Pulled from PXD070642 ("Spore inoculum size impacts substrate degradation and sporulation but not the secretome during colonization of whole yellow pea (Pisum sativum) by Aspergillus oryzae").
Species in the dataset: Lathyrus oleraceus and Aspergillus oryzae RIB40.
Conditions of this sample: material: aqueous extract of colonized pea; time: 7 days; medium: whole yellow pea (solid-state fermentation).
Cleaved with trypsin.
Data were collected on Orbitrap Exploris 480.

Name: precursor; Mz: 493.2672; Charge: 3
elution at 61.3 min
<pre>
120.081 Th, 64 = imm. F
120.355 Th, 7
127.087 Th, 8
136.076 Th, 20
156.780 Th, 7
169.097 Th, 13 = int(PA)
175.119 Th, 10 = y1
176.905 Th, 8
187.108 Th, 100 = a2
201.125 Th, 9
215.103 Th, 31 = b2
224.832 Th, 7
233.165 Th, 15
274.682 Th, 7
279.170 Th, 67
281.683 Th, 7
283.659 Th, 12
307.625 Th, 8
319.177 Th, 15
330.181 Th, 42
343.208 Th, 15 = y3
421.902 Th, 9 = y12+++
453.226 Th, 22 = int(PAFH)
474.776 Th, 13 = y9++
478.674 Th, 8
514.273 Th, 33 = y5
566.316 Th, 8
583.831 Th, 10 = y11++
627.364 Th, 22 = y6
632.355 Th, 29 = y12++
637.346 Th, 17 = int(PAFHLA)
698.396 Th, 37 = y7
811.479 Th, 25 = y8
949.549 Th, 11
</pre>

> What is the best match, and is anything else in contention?
DVPAFHLALGNPAR - 0.99